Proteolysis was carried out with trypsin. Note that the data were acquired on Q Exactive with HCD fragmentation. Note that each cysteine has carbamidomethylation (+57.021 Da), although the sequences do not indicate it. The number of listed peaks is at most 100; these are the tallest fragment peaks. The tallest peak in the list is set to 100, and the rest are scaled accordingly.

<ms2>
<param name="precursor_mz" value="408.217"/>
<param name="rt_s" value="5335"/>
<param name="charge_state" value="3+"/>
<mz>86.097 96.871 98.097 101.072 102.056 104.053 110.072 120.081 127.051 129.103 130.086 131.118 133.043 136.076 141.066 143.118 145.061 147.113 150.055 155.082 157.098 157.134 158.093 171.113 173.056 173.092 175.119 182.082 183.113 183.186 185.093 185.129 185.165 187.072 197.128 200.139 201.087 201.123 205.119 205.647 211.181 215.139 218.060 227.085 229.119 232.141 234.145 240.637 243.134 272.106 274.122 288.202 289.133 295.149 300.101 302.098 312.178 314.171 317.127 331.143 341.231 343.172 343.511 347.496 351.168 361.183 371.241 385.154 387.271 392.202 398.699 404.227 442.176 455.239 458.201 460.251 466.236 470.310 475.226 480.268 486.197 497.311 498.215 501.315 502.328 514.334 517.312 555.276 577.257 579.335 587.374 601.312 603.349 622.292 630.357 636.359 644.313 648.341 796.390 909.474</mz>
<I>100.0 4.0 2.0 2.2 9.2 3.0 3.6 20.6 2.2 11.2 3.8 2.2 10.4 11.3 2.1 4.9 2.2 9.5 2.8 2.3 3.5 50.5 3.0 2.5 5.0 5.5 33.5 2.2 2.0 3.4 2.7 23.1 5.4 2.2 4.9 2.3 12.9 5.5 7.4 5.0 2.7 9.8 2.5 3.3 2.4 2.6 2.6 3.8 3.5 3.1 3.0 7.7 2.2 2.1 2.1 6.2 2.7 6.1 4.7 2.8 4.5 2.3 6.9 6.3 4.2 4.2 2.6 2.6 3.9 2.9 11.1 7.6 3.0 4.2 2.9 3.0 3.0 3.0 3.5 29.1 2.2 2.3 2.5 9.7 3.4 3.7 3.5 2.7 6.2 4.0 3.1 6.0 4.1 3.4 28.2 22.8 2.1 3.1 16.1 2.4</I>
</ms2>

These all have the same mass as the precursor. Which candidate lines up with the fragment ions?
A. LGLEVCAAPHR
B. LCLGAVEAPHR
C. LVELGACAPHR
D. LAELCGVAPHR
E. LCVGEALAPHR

LAELCGVAPHR, option D. The number of matched b and y ions is 7 for A, 7 for B, 6 for C, 15 for D and 7 for E.

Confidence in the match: 99%
Matched peaks:
175.119  y1
312.178  y2
205.119  y3^2+
480.268  y4
240.637  y4^2+
579.335  y5
636.359  y6
796.390  y7
398.699  y7^2+
909.474  y8
455.239  y8^2+
555.276  y10^2+
185.129  b2
314.171  b3
644.313  b6
158.093  y1-NH3
295.149  y2-NH3
392.202  y3-NH3
157.134  a2
129.103  GV-CO internal
143.118  VA-CO internal
157.098  GV internal
171.113  VA internal
173.092  AE-CO internal
201.087  AE internal
215.139  EL-CO internal
218.060  CG internal
243.134  EL internal
274.122  LC internal
317.127  CGV internal
331.143  LCG internal
86.097  imm L/I
102.056  imm E
110.072  imm H
133.043  imm C(cam)